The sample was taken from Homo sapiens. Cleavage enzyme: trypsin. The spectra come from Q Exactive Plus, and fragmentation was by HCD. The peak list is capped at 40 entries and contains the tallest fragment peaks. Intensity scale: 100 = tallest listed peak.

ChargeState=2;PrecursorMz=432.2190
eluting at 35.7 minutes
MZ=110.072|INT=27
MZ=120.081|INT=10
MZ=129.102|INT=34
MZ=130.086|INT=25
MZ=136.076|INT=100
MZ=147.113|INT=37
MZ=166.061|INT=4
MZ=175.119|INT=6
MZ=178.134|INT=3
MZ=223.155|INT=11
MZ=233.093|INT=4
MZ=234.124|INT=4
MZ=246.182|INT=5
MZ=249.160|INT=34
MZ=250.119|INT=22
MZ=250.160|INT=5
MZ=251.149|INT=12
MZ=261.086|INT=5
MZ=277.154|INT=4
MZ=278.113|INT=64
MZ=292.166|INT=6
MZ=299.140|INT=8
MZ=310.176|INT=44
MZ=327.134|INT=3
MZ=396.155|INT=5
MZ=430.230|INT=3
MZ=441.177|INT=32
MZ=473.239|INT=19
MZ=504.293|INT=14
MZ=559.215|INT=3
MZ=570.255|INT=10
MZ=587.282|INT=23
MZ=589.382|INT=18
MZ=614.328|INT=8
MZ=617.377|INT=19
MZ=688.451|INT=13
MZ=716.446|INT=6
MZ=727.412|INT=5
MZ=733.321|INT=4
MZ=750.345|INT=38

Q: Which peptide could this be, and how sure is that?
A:
1) LYMPDPK 85%
2) something else 15%

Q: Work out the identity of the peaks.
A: 136.076 -> imm(Y) | 750.345 -> y6+ | 147.113 -> y1+ | 129.102 -> y1-H2O+ | 249.160 -> a2+ | 130.086 -> y1-NH3+ | 587.282 -> y5+ | 570.255 -> y5-NH3+ | 277.154 -> b2+ | 733.321 -> y6-NH3+

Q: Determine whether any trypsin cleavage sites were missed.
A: Missed sites: 0.

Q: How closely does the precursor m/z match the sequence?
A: Calculated m/z: 432.2202; error: -2.8 ppm.

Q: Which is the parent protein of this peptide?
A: Pro-neuregulin-2, membrane-bound isoform (NRG2, O14511), residues 389 to 395.